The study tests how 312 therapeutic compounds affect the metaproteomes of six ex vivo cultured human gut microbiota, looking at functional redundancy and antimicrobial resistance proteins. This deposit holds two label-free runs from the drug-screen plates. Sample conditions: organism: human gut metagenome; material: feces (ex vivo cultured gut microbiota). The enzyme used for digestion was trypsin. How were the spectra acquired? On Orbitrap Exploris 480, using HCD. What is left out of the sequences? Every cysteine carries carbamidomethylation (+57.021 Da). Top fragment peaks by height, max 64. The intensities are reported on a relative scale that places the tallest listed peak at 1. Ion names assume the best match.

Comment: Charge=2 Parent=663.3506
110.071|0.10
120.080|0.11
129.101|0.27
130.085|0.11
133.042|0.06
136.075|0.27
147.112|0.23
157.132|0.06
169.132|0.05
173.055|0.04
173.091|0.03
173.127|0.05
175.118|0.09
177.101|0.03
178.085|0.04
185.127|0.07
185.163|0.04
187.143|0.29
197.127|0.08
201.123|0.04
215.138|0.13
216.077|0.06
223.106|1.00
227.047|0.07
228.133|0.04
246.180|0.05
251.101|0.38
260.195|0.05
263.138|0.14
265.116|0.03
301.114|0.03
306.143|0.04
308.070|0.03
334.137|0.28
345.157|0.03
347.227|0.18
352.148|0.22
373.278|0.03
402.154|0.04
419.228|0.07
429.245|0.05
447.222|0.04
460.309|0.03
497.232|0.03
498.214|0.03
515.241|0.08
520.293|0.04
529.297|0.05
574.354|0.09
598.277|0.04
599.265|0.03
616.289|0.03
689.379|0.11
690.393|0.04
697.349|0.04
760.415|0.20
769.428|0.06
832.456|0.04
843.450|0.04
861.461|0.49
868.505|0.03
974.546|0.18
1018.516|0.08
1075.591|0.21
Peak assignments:
147.11: y1+
246.18: y2+
347.23: y3+
460.31: y4+
574.35: y5+
689.38: y6+
760.42: y7+
861.46: y8+
974.55: y9+
1075.59: y10+
251.10: b2+
352.15: b3+
129.10: y1-H2O+
130.09: y1-NH3+
843.45: y8-H2O+
529.30: y10-H2O++
334.14: b3-H2O+
447.22: b4-H2O+
223.11: a2+
173.09: int TA
173.13: int TV-CO
187.14: int TL-CO
197.13: int TL-H2O
201.12: int TV
215.14: int TL
228.13: int NI
265.12: int YT
301.11: int ADN
136.08: immonium Y
Best match: SYTLTADNITVK (99%)
PTMs: none
Formula: C58H96N14O21
Precursor mass error: -0.6 ppm
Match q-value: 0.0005
Order taken from the database: S1-Y2